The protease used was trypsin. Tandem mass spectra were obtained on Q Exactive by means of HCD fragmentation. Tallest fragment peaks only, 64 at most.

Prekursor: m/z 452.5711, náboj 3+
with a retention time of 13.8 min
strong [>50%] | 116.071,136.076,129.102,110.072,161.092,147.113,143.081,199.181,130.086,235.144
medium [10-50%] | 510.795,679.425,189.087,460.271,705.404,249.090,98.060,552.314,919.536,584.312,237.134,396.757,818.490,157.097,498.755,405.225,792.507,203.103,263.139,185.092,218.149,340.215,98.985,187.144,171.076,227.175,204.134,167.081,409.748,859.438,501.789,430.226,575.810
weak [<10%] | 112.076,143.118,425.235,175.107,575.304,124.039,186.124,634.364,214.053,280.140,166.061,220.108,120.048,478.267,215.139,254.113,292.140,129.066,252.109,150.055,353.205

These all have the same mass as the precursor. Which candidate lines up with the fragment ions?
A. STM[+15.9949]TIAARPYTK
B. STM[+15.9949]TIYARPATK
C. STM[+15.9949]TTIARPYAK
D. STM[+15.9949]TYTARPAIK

C, namely STM[+15.9949]TTIARPYAK. b and y ions that find a matching peak: 6 for A, 6 for B, 13 for C and 6 for D.

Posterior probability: 99%
Fragment matches:
mz,ion
129.102,y1-H2O
130.086,y1-NH3
136.076,imm Y
147.113,y1
161.092,a2
171.076,b2-H2O
189.087,b2
218.149,y2
353.205,y6^2+
409.748,y7^2+
460.271,y8^2+
478.267,y4
501.789,y9-H2O^2+
510.795,y9^2+
552.314,y10-CH4SO^2+
575.304,y10-H2O^2+
584.312,y10^2+
634.364,y5
705.404,y6
818.490,y7
919.536,y8